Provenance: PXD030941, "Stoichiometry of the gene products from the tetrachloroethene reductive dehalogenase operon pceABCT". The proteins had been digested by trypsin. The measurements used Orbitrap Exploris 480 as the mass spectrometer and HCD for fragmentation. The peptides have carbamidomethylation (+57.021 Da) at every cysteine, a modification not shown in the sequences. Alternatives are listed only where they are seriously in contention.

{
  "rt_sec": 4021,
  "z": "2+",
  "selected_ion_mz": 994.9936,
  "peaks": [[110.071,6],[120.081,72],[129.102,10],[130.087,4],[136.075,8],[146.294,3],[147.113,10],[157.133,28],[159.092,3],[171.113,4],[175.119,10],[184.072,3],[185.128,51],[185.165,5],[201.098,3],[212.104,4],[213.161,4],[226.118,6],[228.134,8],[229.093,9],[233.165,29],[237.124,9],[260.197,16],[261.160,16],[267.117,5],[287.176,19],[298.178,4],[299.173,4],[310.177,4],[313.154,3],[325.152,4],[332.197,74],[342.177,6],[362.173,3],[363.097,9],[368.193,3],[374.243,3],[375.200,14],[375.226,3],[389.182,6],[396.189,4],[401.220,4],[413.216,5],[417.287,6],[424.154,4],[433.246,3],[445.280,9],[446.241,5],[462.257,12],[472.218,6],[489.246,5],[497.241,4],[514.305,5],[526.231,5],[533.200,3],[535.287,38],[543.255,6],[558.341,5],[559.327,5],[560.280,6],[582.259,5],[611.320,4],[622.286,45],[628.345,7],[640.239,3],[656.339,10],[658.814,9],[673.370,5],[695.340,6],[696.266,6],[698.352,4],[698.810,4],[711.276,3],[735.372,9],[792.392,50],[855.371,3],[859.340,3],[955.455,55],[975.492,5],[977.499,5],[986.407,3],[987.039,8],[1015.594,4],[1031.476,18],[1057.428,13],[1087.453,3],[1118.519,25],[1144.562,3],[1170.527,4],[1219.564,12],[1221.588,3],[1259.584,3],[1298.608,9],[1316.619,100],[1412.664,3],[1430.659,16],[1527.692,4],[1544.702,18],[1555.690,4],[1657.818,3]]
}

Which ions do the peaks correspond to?
y1 (147.113) | y2 (260.197) | y3 (375.226) | y4 (462.257) | y5 (622.286) | y6 (735.372) | y7 (792.392) | y8 (955.455) | y9 (1118.519) | y10 (1219.564) | y11 (1316.619) | y11 2+ (658.814) | y12 (1430.659) | y13 (1544.702) | b2 (185.128) | b3 (332.197) | b4 (445.280) | b5 (559.327) | b6 (673.370) | y1-H2O (129.102) | y1-NH3 (130.087) | y11-H2O (1298.608) | y12-H2O (1412.664) | y13-NH3 (1527.692) | b6-NH3 (656.339) | a2 (157.133) | a4 (417.287) | int. GI (171.113) | int. NN-CO (201.098) | int. NP (212.104) | int. IN (228.134) | int. NN (229.093) | int. IF-CO (233.165) | int. IF (261.160) | int. INN (342.177) | int. PTY (362.173) | int. CSD (363.097) | int. IFI (374.243) | int. FIN (375.200) | int. FINN (489.246) | int. YYGI (497.241) | int. PTYYG (582.259) | int. PTYYGI (695.340) | imm F (120.081) | imm Y (136.075)

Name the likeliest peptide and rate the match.
- AIFINNPTYYGICSDLK	near certain, 99%

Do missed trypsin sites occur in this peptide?
No missed cleavages.